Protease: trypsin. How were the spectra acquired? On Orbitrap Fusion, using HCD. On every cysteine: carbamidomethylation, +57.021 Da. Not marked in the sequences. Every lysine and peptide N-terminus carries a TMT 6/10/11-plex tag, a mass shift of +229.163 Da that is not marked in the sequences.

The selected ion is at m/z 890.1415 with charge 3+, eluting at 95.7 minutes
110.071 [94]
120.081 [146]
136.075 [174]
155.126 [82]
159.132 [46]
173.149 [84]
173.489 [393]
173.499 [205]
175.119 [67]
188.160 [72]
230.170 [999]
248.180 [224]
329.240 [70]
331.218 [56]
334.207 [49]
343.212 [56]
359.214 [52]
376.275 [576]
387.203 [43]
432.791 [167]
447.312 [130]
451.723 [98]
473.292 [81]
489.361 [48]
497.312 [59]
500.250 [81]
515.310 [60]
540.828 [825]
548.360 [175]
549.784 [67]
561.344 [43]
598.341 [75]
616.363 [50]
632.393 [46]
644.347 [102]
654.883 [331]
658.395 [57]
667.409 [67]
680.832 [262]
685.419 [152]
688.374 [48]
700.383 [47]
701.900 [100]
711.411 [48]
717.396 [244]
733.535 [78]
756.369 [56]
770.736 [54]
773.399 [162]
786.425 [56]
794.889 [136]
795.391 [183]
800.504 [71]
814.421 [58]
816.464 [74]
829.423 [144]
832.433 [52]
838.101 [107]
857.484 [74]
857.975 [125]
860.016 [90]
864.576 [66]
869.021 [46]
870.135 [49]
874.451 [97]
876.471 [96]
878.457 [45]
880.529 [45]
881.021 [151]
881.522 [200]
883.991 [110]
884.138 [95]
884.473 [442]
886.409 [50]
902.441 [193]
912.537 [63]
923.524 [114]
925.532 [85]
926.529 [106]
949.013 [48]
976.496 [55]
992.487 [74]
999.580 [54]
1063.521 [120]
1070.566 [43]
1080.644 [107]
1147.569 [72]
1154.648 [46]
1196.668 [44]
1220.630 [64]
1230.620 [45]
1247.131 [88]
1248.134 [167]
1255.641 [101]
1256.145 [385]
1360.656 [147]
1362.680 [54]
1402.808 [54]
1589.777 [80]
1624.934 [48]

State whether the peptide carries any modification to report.
No, nothing to report.

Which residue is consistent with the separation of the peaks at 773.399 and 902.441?
Taking the difference yields 129.042, in agreement with glutamate (E), residue mass 129.043.

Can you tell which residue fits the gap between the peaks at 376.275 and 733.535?
With a residue mass of 357.258, lysine (K) with a TMT 6/10/11-plex tag matches the gap of 357.260.

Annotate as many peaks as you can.
y1+ +K 376.28
y2+ +K 733.54
y3+ +M 864.58
y3++ 432.79
y4++ +E 497.31
y5+ +S 1080.64
y5++ 540.83
y6++ +D 598.34
y7++ +L 654.88
y11++ 883.99
y15+++ 770.74
b1+ +E 359.21
b2+ +R 515.31
b4+ +EE 773.40
b4++ 387.20
b5+ +E 902.44
b5++ 451.72
b6++ +P 500.25
b7++ +V 549.78
b9+ +FD 1360.66
b9++ 680.83
b11++ +LD 794.89
b4-NH3+ 756.37
a1+ 331.22
a3+ 616.36
a5+ 874.45
precursor-H2O+++ 884.14
precursor-NH3+++ 884.47
imm. F 120.08
tag ion 230.17
b11++ isotope 795.39

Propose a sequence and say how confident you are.
EREEEPVFDLDSEMKK
Chance of being right: 99%
Other candidates: none close